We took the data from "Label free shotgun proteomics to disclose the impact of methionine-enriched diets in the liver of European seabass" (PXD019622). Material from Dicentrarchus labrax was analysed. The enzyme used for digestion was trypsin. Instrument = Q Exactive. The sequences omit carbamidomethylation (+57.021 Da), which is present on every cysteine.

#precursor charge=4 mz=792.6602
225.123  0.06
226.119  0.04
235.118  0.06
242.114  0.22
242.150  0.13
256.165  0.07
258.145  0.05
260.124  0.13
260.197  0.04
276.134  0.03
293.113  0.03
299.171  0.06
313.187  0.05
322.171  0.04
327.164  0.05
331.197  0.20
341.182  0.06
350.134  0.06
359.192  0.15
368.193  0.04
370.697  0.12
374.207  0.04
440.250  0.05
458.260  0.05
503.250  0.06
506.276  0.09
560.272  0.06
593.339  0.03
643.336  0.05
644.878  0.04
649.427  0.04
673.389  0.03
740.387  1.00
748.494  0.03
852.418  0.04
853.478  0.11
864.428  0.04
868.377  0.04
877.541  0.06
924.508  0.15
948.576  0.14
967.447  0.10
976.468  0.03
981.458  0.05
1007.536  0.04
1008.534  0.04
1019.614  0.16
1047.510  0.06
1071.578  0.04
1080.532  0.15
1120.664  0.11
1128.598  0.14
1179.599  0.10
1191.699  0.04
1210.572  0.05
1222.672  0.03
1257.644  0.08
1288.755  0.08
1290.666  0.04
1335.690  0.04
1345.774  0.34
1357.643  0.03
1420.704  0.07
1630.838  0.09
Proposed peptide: TTGVVLDSGDGVTHVVPIYEGFAIPHSIMR
Chance of being right: 90%
Mods: none
Elemental formula: C142H223N37O43S
Precursor mass error: -0.1 ppm
Backbone bonds with an ion: 13 of 29
Source protein: Beta-centractin (actr1b, A0A8P4K144)
Protein positions: 153-182
Neutral mass: 3166.612 Da
Order taken from the database: T1-G3, L6-V16, P17-I18, S27-R30
Marked peaks:
| m/z | ion |
|---|---|
| 235.12 | internal PH |
| 242.11 | b3-H2O+ |
| 256.17 | internal GVV |
| 258.15 | internal TGV |
| 260.12 | b3+ |
| 276.13 | internal GFA |
| 293.11 | internal YE |
| 322.17 | y5++ |
| 331.20 | a4+ |
| 341.18 | b4-H2O+ |
| 350.13 | internal YEG |
| 359.19 | b4+ |
| 370.70 | y6++ |
| 374.21 | internal PIY |
| 440.25 | b5-H2O+ |
| 458.26 | b5+ |
| 503.25 | internal PIYE |
| 506.28 | y4+ |
| 560.27 | internal PIYEG |
| 643.34 | y5+ |
| 740.39 | y6+ |
| 853.48 | y7+ |
| 924.51 | y8+ |
| 1071.58 | y9+ |
| 1128.60 | y10+ |
| 1257.64 | y11+ |
| 1420.70 | y12+ |
| 1630.84 | y14+ |